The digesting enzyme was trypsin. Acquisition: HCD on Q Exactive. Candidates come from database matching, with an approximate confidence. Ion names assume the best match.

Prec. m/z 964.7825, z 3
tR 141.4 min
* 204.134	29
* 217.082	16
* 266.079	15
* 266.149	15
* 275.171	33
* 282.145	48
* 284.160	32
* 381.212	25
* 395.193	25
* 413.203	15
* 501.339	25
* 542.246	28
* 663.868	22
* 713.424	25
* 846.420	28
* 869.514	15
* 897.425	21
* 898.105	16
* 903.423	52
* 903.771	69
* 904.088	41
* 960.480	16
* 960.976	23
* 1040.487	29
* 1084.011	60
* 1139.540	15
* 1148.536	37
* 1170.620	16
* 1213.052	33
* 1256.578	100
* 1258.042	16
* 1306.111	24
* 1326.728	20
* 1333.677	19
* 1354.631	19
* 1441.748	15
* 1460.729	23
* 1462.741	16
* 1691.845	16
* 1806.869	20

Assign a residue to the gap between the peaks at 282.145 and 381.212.
Observed difference: 99.067. Matching residue: valine (V). Residue mass: 99.068.

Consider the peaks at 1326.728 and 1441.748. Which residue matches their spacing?
Here the gap is 115.020, a match for aspartate (D) with its residue mass of 115.027.

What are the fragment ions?
y2 at 204.13; internal SE at 217.08; internal PVS-H2O at 266.15; y3 at 275.17; b3 at 282.15; internal PVS at 284.16; b4 at 381.21; internal PVSE at 413.20; y5 at 501.34; internal PVSEE at 542.25; y11++ at 663.87; y7 at 713.42; y14++ at 846.42; y8 at 869.51; y23+++ at 903.42; y16++ at 960.48; y16++ M+1 at 960.98; y17++ at 1040.49; y18++ at 1084.01; y19-H2O++ at 1139.54; y19++ at 1148.54; y20++ at 1213.05; y21++ at 1256.58; y22++ at 1306.11; y11 at 1326.73; y23++ at 1354.63; y12 at 1441.75; y14 at 1691.85; y15 at 1806.87

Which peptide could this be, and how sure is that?
[Acetyl]-AAPVSEESC[Carbamidomethyl]LDSYDYFFRPDLLAGK
Probability: 99%